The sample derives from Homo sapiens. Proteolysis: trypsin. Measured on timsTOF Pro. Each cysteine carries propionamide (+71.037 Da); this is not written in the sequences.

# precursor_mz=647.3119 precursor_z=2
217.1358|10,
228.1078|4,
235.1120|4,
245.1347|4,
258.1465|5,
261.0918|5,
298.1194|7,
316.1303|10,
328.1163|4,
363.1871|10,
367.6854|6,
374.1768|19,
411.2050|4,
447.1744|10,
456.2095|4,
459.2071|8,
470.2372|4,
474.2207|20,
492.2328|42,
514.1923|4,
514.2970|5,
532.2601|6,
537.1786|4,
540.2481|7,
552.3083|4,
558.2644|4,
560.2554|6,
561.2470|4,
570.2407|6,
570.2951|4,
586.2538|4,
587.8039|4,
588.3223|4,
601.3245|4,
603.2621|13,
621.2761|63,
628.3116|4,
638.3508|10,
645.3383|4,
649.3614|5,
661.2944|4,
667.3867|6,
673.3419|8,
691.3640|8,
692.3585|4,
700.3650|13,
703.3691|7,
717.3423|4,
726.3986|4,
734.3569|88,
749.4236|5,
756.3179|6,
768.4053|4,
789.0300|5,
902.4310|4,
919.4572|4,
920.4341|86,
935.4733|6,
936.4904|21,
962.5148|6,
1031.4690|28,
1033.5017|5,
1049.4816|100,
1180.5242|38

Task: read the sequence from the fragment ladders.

Converting the precursor at m/z 647.3119 (2+) to neutral mass gives 1292.609 Da.

Here is the y series, read from the C-terminus and starting from water plus a proton (19.018):
y(n) 363.1871: +344.1693 = a gap of unknown composition
y(n) 492.2328: +129.0457 = E
y(n) 621.2761: +129.0433 = E
y(n) 734.3569: +113.0808 = L/I
y(n) 920.4341: +186.0772 = W
y(n) 1049.4816: +129.0475 = E
y(n) 1180.5242: +131.0426 = M
Last y ion to whole peptide (MH+): 113.09 = L/I

b series, read from the N-terminus, beginning at a proton (1.007):
b2 245.1347: +244.1274 = tentatively F + P, or L/I + M, order unknown
b3 374.1768: +129.0421 = E
b4 560.2554: +186.0786 = W
b5 673.3419: +113.0865 = L/I

These singly charged ions give only part of the sequence: LMEWLEE(344.1693 Da). I and L are not distinguished.

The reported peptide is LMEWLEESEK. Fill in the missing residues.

SEK weighs 344.170, for the gap of 344.1693.
Peptide mass: 1292.596 Da (calculated).

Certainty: almost certain
Interpreted peaks: a2 = 217.1358 | b2 = 245.1347 | y2-H2O = 258.1465 | internal ME = 261.0918 | internal EW-H2O = 298.1194 | internal EW = 316.1303 | y3 = 363.1871 | y6 2+ = 367.6854 | b3 = 374.1768 | internal MEW = 447.1744 | internal LEES = 459.2071 | y4-H2O = 474.2207 | y4 = 492.2328 | a4 = 532.2601 | b4 = 560.2554 | y5-H2O = 603.2621 | y5 = 621.2761 | b5 = 673.3419 | y6-NH3 = 717.3423 | y6 = 734.3569 | y7-H2O = 902.4310 | y7 = 920.4341 | y8-H2O = 1031.4690 | y8 = 1049.4816 | y9 = 1180.5242